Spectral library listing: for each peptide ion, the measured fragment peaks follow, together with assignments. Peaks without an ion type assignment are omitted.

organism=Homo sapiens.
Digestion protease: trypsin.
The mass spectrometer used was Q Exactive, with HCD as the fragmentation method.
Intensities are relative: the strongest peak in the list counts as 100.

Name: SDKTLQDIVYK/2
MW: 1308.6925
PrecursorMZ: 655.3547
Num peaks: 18
101.072 7 immonium Q
129.102 100 y1-18
130.087 21 y1-17
136.076 26 immonium Y
147.113 34 y1
310.176 30 y2
331.162 7 b3
357.176 10 int. LQD
409.245 9 y3
414.196 6 b4-18
432.206 9 b4
458.226 6 int. TLQD
637.357 6 y5
646.355 7 prec-18(2+)
765.412 7 y6
788.379 8 b7
878.498 11 y7
979.546 14 y8
Est. probability: 99%

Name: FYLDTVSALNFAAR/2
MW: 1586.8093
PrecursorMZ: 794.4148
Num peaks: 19
120.081 89 immonium F
136.076 73 immonium Y
173.128 12 int. TV-28
175.119 25 y1
201.123 22 int. TV
217.081 11 int. DT
228.134 6 int. LN
229.116 10 int. LD
283.144 100 a2
311.138 46 b2
464.263 6 y4
578.298 14 y5
691.387 24 y6
762.421 17 y7
849.455 82 y8
948.522 23 y9
1049.575 41 y10
1164.604 41 y11
1277.677 36 y12
Est. probability: 99%

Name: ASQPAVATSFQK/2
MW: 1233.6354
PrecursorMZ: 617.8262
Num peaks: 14
101.071 100 immonium Q
120.081 15 immonium F
129.102 54 y1-18
130.087 17 y1-17
141.066 15 b2-18
147.113 26 y1
257.161 23 y2-18
258.145 38 y2-17
275.171 30 y2
509.272 16 y4
610.321 18 y5
681.355 24 y6
780.425 15 y7
948.516 50 y9
Est. probability: 99%

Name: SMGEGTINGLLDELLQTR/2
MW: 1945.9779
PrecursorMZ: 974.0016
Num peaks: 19
175.119 10 y1
187.071 28 int. GE
191.085 11 a2
219.079 8 b2
244.093 7 int. GEG
276.100 20 b3
276.166 22 y2
404.225 22 y3
517.307 25 y4
630.390 20 y5
759.435 39 y6
874.453 42 y7
987.549 61 y8
1100.614 21 y9
1157.645 44 y10
1254.666 8 y11-17
1271.698 100 y11
1384.755 30 y12
1385.755 32 y12 13C
Est. probability: 99%

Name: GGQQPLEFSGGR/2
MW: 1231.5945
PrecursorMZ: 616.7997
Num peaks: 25
101.071 41 immonium Q
102.055 4 immonium E
115.050 21 b2
158.092 3 y1-17
175.119 5 y1
183.149 6 int. PL-28
186.087 7 int. GQ
211.144 4 int. PL
215.114 8 a3
243.109 36 b3
257.124 6 int. QQ
289.161 5 y3
340.188 5 int. PLE
354.138 4 b4-17
371.166 7 b4
376.193 10 y4
431.723 4 y8(2+)
486.747 8 y9-18(2+)
523.261 20 y5
652.305 12 y6
765.387 9 y7
845.419 4 y8-17
862.440 100 y8
973.473 7 y9-17
990.500 7 y9
Est. probability: 90%